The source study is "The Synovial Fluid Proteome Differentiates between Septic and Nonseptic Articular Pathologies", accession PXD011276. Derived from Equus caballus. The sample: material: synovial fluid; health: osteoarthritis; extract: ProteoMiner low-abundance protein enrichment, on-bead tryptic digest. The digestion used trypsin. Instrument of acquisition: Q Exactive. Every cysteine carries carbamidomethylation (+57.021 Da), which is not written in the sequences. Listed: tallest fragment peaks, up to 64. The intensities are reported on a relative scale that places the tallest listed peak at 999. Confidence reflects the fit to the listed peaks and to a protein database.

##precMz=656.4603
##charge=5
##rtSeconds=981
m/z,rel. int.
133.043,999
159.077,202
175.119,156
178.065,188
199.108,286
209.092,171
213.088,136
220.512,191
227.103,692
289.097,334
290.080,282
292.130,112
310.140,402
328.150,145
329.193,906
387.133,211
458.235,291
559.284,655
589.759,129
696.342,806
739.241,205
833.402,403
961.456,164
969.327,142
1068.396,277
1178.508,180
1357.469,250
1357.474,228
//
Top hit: CSCHGHTEVCEPETGACQGCQHHTEGPR
Match probability: 0.90
Elemental formula: C126H192N46O48S5 | Error: +1.5 ppm | Bond coverage: 12 of 27 | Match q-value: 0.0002 | Observed mass: 3277.265 Da
Ion assignments: 133.04 -> a1+ | 159.08 -> int TG | 175.12 -> y1+ | 199.11 -> int EP-CO | 209.09 -> int EP-H2O | 227.10 -> int EP | 289.10 -> int CQ | 290.08 -> int CE | 310.14 -> int PET-H2O | 328.15 -> int PET | 329.19 -> y3+ | 387.13 -> int CEP | 458.24 -> y4+ | 559.28 -> y5+ | 589.76 -> y10++ | 696.34 -> y6+ | 739.24 -> b6+ | 833.40 -> y7+ | 961.46 -> y8+ | 969.33 -> b8+ | 1068.40 -> b9+ | 1178.51 -> y10+ | 1357.47 -> b11+